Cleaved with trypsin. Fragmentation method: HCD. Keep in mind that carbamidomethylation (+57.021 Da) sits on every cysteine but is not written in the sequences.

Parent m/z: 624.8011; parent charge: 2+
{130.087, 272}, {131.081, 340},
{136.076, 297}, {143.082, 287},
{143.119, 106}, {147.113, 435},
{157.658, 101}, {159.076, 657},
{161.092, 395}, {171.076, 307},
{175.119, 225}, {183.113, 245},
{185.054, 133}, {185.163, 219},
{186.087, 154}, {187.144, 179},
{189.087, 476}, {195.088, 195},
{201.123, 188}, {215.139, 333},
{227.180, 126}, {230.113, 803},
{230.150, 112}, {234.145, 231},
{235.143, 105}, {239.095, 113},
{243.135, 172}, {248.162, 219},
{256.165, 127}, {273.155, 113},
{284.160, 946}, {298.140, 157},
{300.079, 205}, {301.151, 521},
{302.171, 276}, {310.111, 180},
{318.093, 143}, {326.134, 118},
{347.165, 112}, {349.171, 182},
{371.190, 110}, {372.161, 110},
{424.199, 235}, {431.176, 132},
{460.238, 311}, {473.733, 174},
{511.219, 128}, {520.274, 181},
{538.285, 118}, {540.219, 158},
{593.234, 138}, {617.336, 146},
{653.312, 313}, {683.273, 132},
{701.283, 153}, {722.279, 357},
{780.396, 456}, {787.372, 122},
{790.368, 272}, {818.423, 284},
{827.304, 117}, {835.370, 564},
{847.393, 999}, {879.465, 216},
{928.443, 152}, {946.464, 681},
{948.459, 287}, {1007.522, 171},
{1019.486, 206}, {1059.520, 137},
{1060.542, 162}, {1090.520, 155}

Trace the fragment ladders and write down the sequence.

The precursor at m/z 624.8011, charge 2+, has a neutral mass of 1247.588 Da.

y ions in order from the C-terminus, measured from water plus a proton (19.018):
y1 147.113: +128.095 = K
y2 234.145: +87.032 = S
y3 349.171: +115.026 = D
y5 593.234: +244.063 = a gap that fits D + E (order open)
y6 722.279: +129.045 = E
y7 835.370: +113.091 = L/I
y8 948.459: +113.089 = L/I
y9 1019.486: +71.027 = A
y10 1090.520: +71.034 = A
Beyond the last y ion, up to the whole peptide (MH+): 158.07 = a gap that fits A + S, or G + T (order open)

From a start of one proton (1.007), the b ions read from the N-terminal end:
b2 159.076: +158.069 = a gap that fits A + S, or G + T (order open)
b3 230.113: +71.037 = A
b4 301.151: +71.038 = A

What the steps support is (158.069 Da)AALLE(244.063 Da)DSK; they leave the rest open. Leu and Ile weigh the same, so both are written L.

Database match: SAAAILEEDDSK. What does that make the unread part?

The gap of 158.069 is SA, calculated 158.069.
The gap of 244.063 is ED, calculated 244.070.
The whole peptide comes to 1247.588 Da, against 1247.588 measured.

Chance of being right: 0.99
Labelled peaks: 130.087 [y1-NH3]; 131.081 [a2]; 147.113 [y1]; 159.076 [b2]; 230.113 [b3]; 234.145 [y2]; 256.165 [int AAI]; 273.155 [a4]; 301.151 [b4]; 318.093 [int DDS]; 349.171 [y3]; 593.234 [y5]; 722.279 [y6]; 835.370 [y7]; 948.459 [y8]; 1019.486 [y9]; 1090.520 [y10]